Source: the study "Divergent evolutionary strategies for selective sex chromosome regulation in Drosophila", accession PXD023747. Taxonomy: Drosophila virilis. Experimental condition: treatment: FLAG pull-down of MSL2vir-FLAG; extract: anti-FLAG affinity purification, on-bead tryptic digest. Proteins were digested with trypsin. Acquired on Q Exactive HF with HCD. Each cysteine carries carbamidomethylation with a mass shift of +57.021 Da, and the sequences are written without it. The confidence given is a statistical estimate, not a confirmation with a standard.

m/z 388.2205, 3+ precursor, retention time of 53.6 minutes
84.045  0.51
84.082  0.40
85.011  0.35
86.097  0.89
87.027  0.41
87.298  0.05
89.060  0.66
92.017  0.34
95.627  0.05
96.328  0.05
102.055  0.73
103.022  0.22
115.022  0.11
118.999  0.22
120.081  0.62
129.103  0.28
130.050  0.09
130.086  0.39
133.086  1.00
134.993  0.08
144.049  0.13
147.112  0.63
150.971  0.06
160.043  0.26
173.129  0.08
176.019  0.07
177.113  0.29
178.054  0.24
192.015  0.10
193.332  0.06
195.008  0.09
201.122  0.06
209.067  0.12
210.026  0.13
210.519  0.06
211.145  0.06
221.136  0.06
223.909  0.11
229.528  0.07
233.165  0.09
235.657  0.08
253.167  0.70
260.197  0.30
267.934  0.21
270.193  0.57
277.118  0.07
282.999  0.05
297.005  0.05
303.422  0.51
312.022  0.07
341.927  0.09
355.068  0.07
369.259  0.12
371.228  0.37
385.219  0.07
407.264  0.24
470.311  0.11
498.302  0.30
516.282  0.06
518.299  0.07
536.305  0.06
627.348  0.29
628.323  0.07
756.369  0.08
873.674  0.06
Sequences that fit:
1. LRVEEEFLK: 99%
Modified residues: none
Precursor error: +0.3 ppm
Explained intensity: 48%
Bond coverage: 7 of 8
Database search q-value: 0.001
Source protein: PAT complex subunit CCDC47 (Dvir\GJ21036, B4LRU5)
Residues: 408-416
Taxon: Drosophila virilis
Measured neutral mass: 1161.640 Da
Stretches of unproven order: L1-R2
Identified fragments: 147.112 y1; 260.197 y2; 407.264 y3; 536.305 y4; 270.193 b2; 369.259 b3; 498.302 b4; 627.348 b5; 129.103 y1-H2O; 130.086 y1-NH3; 518.299 y4-H2O; 516.282 y8-H2O(2+); 253.167 b2-NH3; 385.219 int RVE; 84.045 immonium E-H2O; 84.082 immonium K-NH3; 86.097 immonium L/I; 102.055 immonium E; 120.081 immonium F